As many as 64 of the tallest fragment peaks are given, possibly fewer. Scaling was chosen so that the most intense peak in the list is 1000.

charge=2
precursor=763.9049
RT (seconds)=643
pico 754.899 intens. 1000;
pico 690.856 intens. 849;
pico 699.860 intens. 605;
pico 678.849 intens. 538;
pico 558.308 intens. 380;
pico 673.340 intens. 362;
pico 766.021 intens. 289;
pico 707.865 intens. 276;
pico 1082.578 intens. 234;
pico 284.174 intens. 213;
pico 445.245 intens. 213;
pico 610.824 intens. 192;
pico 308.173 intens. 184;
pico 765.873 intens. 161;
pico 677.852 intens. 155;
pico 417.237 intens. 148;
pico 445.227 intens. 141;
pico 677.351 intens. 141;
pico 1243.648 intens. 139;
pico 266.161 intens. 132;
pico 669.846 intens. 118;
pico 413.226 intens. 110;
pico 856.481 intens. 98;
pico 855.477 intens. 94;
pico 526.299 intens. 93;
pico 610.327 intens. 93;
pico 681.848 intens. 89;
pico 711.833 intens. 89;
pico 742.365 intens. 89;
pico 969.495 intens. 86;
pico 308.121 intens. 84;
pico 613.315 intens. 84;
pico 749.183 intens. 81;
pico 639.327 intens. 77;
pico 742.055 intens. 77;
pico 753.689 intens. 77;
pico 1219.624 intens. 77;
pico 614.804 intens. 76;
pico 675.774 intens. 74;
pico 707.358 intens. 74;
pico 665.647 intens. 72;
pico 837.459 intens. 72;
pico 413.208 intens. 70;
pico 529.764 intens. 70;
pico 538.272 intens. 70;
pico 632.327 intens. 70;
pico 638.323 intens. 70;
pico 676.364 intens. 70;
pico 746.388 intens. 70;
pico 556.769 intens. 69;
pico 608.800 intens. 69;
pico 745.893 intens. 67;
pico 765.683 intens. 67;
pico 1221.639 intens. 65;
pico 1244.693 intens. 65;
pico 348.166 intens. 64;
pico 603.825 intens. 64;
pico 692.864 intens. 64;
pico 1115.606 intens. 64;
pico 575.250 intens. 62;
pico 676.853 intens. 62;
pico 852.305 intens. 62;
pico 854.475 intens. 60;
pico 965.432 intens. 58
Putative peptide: IGHHIDKAEIEHK, 0.99
Mods: none; Chemical formula: C67H107N21O20; Mass error: -3.2 ppm; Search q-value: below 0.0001; Precursor neutral mass: 1525.795 Da; Residues the ladder does not order: K7-E9
Interpreted peaks: 754.90 = p-H2O++ | 690.86 = b12++ | 678.85 = y11++ | 558.31 = b5+ | 673.34 = b6+ | 1082.58 = y9+ | 284.17 = y2+ | 308.17 = b3+ | 417.24 = a4+ | 445.23 = b4+ | 1243.65 = b11+ | 266.16 = y2-H2O+ | 669.85 = y11-H2O++ | 526.30 = y4+ | 610.33 = y10++ | 681.85 = b12-H2O++ | 969.50 = y8+ | 613.32 = b11-H2O++ | 1219.62 = y10+ | 707.36 = y12++ | 837.46 = y7-NH3+ | 413.21 = y3+ | 638.32 = y5-NH3+ | 854.48 = y7+

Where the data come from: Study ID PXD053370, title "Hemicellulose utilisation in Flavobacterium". Origin (species): Flavobacterium sp. F52. Recorded for this sample: strain: DSM2064 (UW101); material: whole cells; medium: minimal A medium with xyloglucan. Peptides were generated by digestion with trypsin. MS/MS acquired on Orbitrap Fusion.